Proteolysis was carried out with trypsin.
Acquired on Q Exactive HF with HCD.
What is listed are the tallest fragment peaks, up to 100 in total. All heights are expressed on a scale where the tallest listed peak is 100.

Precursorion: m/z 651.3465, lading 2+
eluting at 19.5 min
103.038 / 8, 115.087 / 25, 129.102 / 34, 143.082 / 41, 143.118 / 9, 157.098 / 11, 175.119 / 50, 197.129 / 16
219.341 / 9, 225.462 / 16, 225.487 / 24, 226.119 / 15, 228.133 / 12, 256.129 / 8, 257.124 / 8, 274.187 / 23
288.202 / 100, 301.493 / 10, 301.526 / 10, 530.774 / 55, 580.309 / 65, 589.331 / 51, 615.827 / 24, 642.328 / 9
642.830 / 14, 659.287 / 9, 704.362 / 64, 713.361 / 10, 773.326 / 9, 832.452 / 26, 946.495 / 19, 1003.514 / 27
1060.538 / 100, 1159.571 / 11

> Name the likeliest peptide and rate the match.
AAVGGNKDTAEIR, probability 0.99

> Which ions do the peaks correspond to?
mz,ion
115.09,a2
129.10,int(VG-CO)
143.08,b2
157.10,int(VG)
175.12,y1
228.13,int(AVG)
288.20,y2
530.77,y10²⁺
580.31,y11²⁺
589.33,y5
615.83,y12²⁺
642.83,prec-NH3²⁺
704.36,y6
713.36,b8
832.45,y7
946.50,y8
1003.51,y9
1060.54,y10

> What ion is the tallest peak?
The peak at m/z 1060.538 is y10: the last 10 residues (GGNKDTAEIR), charge 1+.